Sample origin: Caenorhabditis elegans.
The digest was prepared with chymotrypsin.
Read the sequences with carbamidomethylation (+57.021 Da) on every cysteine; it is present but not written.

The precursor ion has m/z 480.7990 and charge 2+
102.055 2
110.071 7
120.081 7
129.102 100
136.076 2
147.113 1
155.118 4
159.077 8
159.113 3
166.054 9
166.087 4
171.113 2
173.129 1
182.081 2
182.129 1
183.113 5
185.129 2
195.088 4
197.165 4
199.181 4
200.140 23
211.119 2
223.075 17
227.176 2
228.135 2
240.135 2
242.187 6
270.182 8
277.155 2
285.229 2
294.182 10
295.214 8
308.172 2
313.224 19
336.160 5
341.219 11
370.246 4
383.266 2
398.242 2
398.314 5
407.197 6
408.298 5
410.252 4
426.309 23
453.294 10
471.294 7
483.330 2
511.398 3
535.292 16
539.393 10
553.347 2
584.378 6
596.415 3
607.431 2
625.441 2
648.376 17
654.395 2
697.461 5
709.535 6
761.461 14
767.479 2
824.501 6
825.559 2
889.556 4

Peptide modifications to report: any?
Yes, it is modified: oxidation on M9.

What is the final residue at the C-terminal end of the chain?
Methionine (M)

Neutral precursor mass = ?
959.583 Da, calculated as (m/z − 1.00728) × 2.

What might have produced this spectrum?
AKIIKAIGM[+15.9949] 99%

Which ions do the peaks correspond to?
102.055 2 y1-CH4SO
110.071 7 ?
120.081 7 ?
129.102 100 ?
136.076 2 ?
147.113 1 ?
155.118 4 ?
159.077 8 y2-CH4SO
159.113 3 ?
166.054 9 y1
166.087 4 ?
171.113 2 ?
173.129 1 ?
182.081 2 ?
182.129 1 b2-H2O
183.113 5 b2-NH3
185.129 2 ?
195.088 4 ?
197.165 4 ?
199.181 4 ?
200.140 23 b2
211.119 2 ?
223.075 17 y2
227.176 2 ?
228.135 2 ?
240.135 2 ?
242.187 6 ?
270.182 8 ?
277.155 2 ?
285.229 2 a3
294.182 10 ?
295.214 8 b3-H2O
308.172 2 ?
313.224 19 b3
336.160 5 y3
341.219 11 ?
370.246 4 int. KAIG
383.266 2 ?
398.242 2 ?
398.314 5 a4
407.197 6 y4
408.298 5 b4-H2O
410.252 4 ?
426.309 23 b4
453.294 10 ?
471.294 7 y5-CH4SO
483.330 2 ?
511.398 3 ?
535.292 16 y5
539.393 10 ?
553.347 2 ?
584.378 6 y6-CH4SO
596.415 3 ?
607.431 2 b6-H2O
625.441 2 b6
648.376 17 y6
654.395 2 ?
697.461 5 y7-CH4SO
709.535 6 ?
761.461 14 y7
767.479 2 ?
824.501 6 ?
825.559 2 y8-CH4SO
889.556 4 y8

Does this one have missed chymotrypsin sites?
None present.

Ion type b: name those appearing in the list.
b2, b3, b4 and b6.